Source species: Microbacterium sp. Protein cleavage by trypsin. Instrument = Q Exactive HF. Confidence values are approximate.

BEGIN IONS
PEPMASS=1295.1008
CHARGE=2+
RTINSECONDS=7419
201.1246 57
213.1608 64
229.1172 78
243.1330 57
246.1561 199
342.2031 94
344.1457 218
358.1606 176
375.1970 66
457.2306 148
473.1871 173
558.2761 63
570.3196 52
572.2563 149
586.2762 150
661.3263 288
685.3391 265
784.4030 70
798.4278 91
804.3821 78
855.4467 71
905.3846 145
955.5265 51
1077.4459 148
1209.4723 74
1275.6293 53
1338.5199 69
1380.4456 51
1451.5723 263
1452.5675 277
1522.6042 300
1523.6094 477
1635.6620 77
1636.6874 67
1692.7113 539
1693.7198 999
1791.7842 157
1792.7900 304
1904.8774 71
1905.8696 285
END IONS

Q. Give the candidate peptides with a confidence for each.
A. LDDLEVLVGLANEMGDEDSAQEAR
Certainty: 99%

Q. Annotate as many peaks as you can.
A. 1693.72 is y16 isotope | 1692.71 is y16 | 1523.61 is y14 isotope | 1792.79 is y17 isotope | 1522.60 is y14 | 661.33 is y6 | 1452.57 is y13 isotope | 685.34 is b6 | 1451.57 is y13 | 344.15 is b3 | 246.16 is y2 | 358.16 is int DLE | 473.19 is int DDLE | 1791.78 is y17 | 586.28 is b5 | 1077.45 is y10 | 457.23 is b4 | 905.38 is y8 | 342.20 is int LEV | 798.43 is b7 | 229.12 is b2 | 1904.88 is y18 | 375.20 is y3 | 213.16 is int VL | 558.28 is a5 | 201.12 is a2 | 243.13 is int LE